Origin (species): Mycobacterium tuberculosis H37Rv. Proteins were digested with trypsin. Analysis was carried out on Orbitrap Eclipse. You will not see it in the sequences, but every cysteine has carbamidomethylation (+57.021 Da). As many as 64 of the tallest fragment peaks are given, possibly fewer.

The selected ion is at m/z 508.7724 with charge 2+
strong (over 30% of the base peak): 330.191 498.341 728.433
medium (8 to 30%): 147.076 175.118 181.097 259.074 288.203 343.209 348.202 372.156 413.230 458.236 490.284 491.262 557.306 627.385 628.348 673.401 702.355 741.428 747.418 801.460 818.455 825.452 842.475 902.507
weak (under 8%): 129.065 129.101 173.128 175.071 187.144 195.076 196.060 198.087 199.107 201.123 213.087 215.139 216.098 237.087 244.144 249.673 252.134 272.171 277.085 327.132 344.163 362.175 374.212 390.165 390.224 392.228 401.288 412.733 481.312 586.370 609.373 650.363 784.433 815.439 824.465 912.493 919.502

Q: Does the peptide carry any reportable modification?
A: No.

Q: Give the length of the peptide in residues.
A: Residue count: 9.

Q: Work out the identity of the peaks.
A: 147.076 a2, 175.071 b2, 175.118 y1, 198.087 int. NT-18, 216.098 int. NT, 249.673 y4^2+, 288.203 y2, 372.156 b4-18, 390.165 b4, 401.288 y3, 412.733 y7-18^2+, 413.230 y7-17^2+, 481.312 y4-17, 498.341 y4, 609.373 y5-18, 627.385 y5, 728.433 y6, 824.465 y7-18, 825.452 y7-17, 842.475 y7

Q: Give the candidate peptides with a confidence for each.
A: SSNTEPLLR
Reliability: very high
Other candidates: none found

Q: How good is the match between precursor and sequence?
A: m/z calculated: 508.7722. Resulting error: +0.4 ppm.

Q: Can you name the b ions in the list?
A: b2 and b4.